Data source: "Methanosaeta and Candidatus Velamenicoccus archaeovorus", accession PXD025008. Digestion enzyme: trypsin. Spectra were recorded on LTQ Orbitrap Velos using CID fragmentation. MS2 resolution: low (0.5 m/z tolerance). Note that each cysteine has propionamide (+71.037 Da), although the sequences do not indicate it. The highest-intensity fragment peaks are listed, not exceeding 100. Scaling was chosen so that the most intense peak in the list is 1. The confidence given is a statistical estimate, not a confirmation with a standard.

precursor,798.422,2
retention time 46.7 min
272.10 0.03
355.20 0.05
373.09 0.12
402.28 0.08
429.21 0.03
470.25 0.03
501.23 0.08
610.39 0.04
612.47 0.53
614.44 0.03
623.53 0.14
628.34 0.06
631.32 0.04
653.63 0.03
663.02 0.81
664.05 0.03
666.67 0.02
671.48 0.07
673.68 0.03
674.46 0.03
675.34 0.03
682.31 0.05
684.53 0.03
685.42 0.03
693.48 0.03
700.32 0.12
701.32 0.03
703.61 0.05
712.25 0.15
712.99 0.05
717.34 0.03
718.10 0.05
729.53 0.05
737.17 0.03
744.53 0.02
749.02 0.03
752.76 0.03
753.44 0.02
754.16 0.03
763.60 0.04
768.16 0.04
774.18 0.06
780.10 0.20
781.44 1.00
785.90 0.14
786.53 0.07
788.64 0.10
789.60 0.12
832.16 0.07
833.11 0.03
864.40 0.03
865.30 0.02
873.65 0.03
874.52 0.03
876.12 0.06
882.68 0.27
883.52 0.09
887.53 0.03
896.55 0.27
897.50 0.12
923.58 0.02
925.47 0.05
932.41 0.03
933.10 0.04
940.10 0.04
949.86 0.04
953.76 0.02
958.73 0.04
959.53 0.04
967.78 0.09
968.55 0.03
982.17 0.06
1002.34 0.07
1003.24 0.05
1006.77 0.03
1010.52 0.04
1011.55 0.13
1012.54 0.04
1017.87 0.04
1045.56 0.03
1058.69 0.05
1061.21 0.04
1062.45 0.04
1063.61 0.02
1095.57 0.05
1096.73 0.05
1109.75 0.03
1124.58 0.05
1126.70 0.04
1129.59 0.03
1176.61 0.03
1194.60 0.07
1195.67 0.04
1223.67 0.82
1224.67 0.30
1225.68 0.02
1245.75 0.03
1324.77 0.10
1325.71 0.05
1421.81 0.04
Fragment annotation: 402.28 -> y3 +NLR; 501.23 -> y4 +V; 614.44 -> y5 +L; 671.48 -> y6 +G; 896.55 -> y8 +PQ; 1011.55 -> y9 +D; 1126.70 -> y10 +D; 1223.67 -> y11 +P; 612.47 -> y11++; 1324.77 -> y12 +T; 663.02 -> y12++; 712.25 -> y13++ +V; 272.10 -> b3 +TAV; 373.09 -> b4 +T; 470.25 -> b5 +P; 700.32 -> b7 +DD; 925.47 -> b9 +PQ; 1095.57 -> b11 +GL; 1194.60 -> b12 +V; 1421.81 -> b14 +NL; 781.44 -> y7-H2O; 355.20 -> b4-H2O; 682.31 -> b7-H2O; 1176.61 -> b12-H2O; 789.60 -> precursor-H2O++; 701.32 -> b7 13C; 897.50 -> y8 13C; 1012.54 -> y9 13C; 1195.67 -> b12 13C; 1224.67 -> y11 13C; 1325.71 -> y12 13C
Possible peptides:
* TAVTPDDPQGLVNLR, 99%
Explained intensity: 62% | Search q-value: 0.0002 | Order not shown by the fragments: T1-A2, P8-Q9, N13-L14